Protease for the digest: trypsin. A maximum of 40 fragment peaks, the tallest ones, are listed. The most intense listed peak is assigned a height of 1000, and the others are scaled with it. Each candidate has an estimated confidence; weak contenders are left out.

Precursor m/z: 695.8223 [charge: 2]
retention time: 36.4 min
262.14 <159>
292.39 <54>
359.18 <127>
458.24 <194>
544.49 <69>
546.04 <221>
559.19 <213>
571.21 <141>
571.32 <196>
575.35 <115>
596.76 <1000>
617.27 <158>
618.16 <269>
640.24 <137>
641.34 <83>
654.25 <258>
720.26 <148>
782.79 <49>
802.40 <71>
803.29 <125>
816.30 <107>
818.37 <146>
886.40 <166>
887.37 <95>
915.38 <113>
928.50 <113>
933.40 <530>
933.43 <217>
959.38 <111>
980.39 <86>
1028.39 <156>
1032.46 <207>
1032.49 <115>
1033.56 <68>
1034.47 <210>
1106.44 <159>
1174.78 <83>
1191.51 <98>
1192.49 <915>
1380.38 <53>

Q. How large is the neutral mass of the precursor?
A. 1389.630 Da [(m/z − 1.00728) × 2].

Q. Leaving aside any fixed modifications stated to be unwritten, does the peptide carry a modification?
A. Yes, specifically carbamidomethylation on C3 and phosphorylation on Y6.

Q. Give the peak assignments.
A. y2 262.14, y5 575.35, y6 818.37, y7 933.40, y8 1032.46, y9 1192.49, y9 2+ 596.76, b3 359.18, b4 458.24, b6 816.30, y7-H2O 915.38, int(VDY[Phospho]I) 571.21, int(C[Carbamidomethyl]VDY[Phospho]) 618.16

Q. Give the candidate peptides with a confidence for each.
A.
* VVC[Carbamidomethyl]VDY[Phospho]ISLDK - 0.99

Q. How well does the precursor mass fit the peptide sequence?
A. The error is +3.5 ppm relative to the theoretical m/z of 695.8198.

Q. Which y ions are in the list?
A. y2, y5, y6, y7, y8 and y9.